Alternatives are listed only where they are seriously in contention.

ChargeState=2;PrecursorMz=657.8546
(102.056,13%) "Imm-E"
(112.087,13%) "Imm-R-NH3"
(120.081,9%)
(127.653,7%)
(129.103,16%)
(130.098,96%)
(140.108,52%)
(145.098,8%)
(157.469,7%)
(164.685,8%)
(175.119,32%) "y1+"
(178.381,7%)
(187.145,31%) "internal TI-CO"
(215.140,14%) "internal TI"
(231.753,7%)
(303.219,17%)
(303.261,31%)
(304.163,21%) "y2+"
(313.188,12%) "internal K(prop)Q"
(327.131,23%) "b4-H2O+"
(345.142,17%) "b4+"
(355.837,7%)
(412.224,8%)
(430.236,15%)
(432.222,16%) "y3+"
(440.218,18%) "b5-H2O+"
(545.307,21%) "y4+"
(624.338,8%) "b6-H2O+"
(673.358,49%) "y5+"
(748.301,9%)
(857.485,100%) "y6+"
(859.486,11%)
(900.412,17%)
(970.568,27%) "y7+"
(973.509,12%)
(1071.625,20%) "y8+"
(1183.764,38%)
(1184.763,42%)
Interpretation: GGETIK(prop)QLQER - 90%
Calculated mass: 1313.6939 Da | Precursor error: +0.5 ppm | Explained intensity: 51% | Bonds covered: 8 of 10 | Residues the ladder does not order: G1-E3

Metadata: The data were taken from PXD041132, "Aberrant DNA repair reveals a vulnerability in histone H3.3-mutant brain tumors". Species sampled: Homo sapiens. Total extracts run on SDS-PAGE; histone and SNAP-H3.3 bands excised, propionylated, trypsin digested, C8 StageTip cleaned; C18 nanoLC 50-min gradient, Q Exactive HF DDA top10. Recorded for this sample: run type: blank. Protein cleavage by trypsin. Instrument and fragmentation method: Q Exactive HF, HCD.